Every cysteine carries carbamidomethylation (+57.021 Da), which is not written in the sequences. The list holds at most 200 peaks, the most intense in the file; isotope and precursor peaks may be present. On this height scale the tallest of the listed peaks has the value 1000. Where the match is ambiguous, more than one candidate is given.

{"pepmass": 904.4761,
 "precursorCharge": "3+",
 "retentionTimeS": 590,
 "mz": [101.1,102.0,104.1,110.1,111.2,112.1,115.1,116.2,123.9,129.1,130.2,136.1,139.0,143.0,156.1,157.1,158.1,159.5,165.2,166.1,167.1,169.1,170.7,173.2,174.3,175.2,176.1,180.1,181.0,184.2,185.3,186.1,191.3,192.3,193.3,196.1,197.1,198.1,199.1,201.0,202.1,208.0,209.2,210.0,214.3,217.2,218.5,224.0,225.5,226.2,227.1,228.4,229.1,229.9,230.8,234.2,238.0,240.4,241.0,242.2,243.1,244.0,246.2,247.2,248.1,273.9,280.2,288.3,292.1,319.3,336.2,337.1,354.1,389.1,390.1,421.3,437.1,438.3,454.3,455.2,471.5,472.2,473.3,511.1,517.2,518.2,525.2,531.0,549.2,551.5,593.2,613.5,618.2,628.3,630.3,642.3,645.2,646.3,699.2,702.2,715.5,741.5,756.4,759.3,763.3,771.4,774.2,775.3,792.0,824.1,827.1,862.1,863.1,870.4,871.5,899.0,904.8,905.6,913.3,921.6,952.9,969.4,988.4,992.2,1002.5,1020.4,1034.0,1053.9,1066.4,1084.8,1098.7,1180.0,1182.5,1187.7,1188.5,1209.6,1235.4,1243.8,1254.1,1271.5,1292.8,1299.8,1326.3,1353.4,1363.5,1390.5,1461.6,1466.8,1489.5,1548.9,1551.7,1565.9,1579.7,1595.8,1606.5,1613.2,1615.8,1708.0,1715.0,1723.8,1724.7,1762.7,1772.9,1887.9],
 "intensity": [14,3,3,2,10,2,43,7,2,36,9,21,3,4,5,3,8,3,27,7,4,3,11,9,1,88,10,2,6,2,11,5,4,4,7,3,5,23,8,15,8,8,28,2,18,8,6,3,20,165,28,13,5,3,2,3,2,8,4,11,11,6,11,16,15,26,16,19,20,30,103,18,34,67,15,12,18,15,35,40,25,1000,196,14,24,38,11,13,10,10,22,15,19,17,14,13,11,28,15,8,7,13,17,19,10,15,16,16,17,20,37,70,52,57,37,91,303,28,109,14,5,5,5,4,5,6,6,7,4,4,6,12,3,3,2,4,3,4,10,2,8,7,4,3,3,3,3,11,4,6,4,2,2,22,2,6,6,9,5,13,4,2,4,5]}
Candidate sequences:
* KPQYEQLTAAGQGILSRPGEDPSLR - 99%
Mods: none | Formula: C117H191N35O39 | Monoisotopic mass: 2710.4038 Da | Bonds covered: 9 of 24 | Neutral mass: 2710.406 Da
What each peak is: immonium Y = 136.1, y1 = 175.2, a2 = 198.1, b2-NH3 = 209.2, b2 = 226.2, b3-H2O = 336.2, b3 = 354.1, y4-H2O = 454.3, y4-NH3 = 455.2, y4 = 472.2, y4 isotope = 473.3, b4 = 517.2, b5 = 646.3, y16²⁺ = 827.1, y24³⁺ = 862.1, y18²⁺ = 913.3

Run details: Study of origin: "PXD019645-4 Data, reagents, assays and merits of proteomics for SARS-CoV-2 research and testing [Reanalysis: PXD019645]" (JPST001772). Proteins were digested with trypsin. The instrument in this experiment was Orbitrap Fusion Lumos. Fragment tolerance: 0.5 m/z.